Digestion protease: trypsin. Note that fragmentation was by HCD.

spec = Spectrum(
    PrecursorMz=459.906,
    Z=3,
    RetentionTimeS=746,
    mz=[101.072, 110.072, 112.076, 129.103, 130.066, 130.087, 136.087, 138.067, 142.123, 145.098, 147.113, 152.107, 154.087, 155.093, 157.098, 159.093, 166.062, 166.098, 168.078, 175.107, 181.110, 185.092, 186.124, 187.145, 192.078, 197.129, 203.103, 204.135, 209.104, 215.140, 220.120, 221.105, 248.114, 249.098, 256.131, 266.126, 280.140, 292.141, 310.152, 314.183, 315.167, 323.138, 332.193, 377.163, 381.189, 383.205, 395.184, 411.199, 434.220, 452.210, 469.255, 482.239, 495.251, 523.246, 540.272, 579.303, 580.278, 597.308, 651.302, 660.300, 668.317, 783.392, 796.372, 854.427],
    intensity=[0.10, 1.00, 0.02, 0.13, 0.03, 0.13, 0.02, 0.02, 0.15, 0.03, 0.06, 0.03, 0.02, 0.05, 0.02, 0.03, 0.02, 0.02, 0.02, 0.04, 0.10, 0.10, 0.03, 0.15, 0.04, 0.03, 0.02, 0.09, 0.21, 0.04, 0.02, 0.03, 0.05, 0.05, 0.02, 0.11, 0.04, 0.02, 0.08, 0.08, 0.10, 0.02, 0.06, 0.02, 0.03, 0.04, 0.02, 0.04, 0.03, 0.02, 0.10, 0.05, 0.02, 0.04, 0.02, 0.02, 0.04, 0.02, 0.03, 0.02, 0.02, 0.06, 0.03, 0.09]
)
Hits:
- ITTAHAWQHQGK	almost certain
Formula: C61H92N20O17 | Monoisotopic mass: 1376.6949 Da | Intensity explained: 75% | Peptide ends: one end was not made by the enzyme | Order not shown by the fragments: I1-T2, T3-H5
Annotation: 110.072: Imm-H | 209.104: int(AH) | 187.145: a_2+ | 129.103: y_1-H2O+ | 130.087: y_1-NH3+ | 266.126: int(QH) | 315.167: y_3-NH3+ | 181.110: int(AH-CO) | 185.092: int(TT-H2O) | 101.072: Imm-Q | 469.255: y_4+ | 204.135: y_2+ | 854.427: y_7+ | 310.152: int(TAH) | 314.183: y_3-H2O+ | 332.193: y_3+ | 147.113: y_1+ | 783.392: y_6+ | 175.107: int(TT-CO) | 411.199: int(TTAH) | 523.246: int(HAWQ) | 280.140: int(AHA) | 215.140: b_2+ | 197.129: b_2-H2O+ | 186.124: y_2-H2O+ | 381.189: int(TAHA) | 159.093: Imm-W | 203.103: int(TT) | 395.184: int(HAW) | 292.141: int(TAH-H2O) | 597.308: y_5+